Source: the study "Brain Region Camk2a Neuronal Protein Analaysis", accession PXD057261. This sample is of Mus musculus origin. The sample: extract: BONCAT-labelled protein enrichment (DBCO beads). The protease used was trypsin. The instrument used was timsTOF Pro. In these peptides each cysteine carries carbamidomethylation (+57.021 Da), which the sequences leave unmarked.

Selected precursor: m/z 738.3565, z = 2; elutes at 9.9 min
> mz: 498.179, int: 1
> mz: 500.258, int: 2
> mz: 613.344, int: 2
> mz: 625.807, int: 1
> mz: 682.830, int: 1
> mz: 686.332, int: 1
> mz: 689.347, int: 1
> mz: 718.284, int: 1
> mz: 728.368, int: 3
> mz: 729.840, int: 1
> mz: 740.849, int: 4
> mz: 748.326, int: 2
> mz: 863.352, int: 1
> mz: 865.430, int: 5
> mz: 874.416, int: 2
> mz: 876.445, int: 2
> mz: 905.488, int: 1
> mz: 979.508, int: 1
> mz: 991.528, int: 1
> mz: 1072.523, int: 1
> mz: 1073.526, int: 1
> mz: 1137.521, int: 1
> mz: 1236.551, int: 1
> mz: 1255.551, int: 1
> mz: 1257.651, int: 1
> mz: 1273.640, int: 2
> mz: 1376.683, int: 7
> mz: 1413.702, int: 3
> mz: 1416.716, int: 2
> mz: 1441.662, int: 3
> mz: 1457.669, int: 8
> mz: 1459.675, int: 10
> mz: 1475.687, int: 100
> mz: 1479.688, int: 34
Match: [Glu->pyro-Glu]-EEQELHDIHSTR [35%]
Matched peaks: 498.179 b4; 500.258 y4; 613.344 y5; 682.830 y11^2; 728.368 y6; 729.840 precursor-NH3^2; 748.326 b6; 863.352 b7; 865.430 y7; 1475.687 precursor